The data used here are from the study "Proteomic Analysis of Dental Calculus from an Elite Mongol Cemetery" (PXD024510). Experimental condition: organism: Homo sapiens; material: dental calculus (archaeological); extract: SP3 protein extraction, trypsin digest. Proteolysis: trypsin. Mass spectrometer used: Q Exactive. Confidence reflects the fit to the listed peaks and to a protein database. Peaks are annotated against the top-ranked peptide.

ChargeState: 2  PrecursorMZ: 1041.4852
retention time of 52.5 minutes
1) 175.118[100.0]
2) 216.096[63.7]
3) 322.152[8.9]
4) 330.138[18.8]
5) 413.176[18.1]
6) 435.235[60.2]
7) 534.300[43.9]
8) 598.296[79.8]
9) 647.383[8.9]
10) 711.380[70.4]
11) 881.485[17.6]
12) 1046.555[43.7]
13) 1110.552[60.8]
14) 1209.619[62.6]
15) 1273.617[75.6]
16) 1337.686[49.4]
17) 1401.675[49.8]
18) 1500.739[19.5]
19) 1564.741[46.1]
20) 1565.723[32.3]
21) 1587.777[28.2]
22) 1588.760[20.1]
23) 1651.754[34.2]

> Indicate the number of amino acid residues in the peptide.
It contains 18 residues.

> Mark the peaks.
{"175.118": "y1", "598.296": "y4", "1273.617": "y10", "711.380": "y5", "216.096": "b3", "1209.619": "y10-CH4SO", "1110.552": "y9", "435.235": "y3", "1401.675": "y11", "1564.741": "y12", "534.300": "y4-CH4SO", "1046.555": "y9-CH4SO", "1651.754": "y13", "1587.777": "y13-CH4SO", "1500.739": "y12-CH4SO", "330.138": "b4", "413.176": "b5-H2O", "881.485": "y7", "322.152": "y2", "647.383": "y5-CH4SO"}

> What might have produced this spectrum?
SGANTSYQYNDAVLYLM[+15.9949]R
Assignment confidence: 0.99

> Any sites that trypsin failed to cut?
There are none.

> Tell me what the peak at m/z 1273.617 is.
The peak at m/z 1273.617 is y10: the last 10 residues (YNDAVLYLMR), charge 1+.

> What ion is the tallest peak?
The peak at m/z 175.118 is assigned to y1, which represents the last residue (R), charge 1+.